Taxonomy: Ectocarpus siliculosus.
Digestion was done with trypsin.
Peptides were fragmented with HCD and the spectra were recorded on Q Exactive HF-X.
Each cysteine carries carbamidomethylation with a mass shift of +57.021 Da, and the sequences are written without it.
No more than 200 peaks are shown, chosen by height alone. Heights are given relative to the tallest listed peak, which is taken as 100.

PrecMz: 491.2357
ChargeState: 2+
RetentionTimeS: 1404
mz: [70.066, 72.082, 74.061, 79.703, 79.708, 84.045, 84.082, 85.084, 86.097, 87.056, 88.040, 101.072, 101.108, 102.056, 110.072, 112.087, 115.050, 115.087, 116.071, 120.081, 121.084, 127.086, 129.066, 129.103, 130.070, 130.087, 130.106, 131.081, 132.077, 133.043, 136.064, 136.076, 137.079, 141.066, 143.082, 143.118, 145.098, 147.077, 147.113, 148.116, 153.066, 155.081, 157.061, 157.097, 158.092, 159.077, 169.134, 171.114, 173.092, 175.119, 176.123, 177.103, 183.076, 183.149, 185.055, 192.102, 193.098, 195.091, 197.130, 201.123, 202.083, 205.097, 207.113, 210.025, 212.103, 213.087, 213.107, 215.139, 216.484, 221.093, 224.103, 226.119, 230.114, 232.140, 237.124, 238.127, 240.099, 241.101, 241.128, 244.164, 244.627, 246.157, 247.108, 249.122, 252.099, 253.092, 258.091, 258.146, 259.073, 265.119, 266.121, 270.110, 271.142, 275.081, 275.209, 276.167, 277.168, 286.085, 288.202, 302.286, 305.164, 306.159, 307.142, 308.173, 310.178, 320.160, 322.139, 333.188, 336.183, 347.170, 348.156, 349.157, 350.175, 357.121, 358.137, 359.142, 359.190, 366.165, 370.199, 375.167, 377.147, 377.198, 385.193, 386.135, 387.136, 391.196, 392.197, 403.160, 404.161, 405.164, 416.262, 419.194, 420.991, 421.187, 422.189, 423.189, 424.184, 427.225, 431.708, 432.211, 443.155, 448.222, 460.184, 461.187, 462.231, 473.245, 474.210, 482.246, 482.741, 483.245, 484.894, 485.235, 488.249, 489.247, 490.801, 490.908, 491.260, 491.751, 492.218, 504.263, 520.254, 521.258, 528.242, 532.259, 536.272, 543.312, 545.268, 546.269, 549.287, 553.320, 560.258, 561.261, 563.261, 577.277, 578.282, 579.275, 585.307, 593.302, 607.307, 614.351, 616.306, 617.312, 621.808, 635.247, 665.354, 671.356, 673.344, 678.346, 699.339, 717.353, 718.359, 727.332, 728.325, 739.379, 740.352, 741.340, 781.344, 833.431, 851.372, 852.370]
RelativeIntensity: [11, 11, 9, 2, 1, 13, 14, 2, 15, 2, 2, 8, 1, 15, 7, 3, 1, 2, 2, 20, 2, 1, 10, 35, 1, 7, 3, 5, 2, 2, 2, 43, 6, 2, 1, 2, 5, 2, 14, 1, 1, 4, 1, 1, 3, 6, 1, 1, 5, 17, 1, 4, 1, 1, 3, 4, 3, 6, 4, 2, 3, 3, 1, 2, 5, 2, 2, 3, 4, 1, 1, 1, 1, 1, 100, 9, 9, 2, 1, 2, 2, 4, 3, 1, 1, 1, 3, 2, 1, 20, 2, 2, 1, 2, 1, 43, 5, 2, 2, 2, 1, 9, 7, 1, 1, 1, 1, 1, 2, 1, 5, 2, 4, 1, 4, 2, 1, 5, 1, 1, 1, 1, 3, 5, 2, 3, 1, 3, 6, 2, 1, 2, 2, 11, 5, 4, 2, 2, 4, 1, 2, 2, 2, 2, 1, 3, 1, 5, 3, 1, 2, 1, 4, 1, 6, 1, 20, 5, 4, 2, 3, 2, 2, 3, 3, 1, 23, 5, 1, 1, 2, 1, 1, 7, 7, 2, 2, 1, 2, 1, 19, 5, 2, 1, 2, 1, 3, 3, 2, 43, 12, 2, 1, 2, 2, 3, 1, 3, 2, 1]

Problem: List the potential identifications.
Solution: TYTAGPDTR (confidence 0.99)

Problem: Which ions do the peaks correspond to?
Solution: y1 175.12 | y2 276.17 | y3 391.20 | y4 488.25 | y4^2+ 244.63 | y5 545.27 | y6 616.31 | y7 717.35 | b2 265.12 | b3 366.17 | y1-NH3 158.09 | y5-NH3 528.24 | y7-H2O 699.34 | y7-H2O^2+ 350.18 | y8-H2O^2+ 431.71 | b2-H2O 247.11 | b3-H2O 348.16 | b4-H2O 419.19 | a1 74.06 | a2 237.12 | internal AG-CO 101.07 | internal GP-CO 127.09 | internal AG 129.07 | internal TA-CO 145.10 | internal GP 155.08 | internal TA 173.09 | internal TAG-H2O 212.10 | internal PD 213.09 | internal AGP 226.12 | internal TAG 230.11 | internal GPD 270.11 | Imm-P 70.07 | Imm-D 88.04 | Imm-R-NH3 112.09 | Imm-Y 136.08 | internal AG iso1 130.07 | Imm-Y iso1 137.08 | y1 iso1 176.12 | internal TAG-H2O iso1 213.11 | a2 iso1 238.13 | b2 iso1 266.12 | y2 iso1 277.17 | b3-H2O iso1 349.16 | y3 iso1 392.20 | y8-H2O^2+ iso1 432.21 | y4 iso1 489.25 | y5 iso1 546.27 | y6 iso1 617.31 | y7 iso1 718.36

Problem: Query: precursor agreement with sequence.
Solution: Theory gives m/z 491.2354; the error is then +0.5 ppm.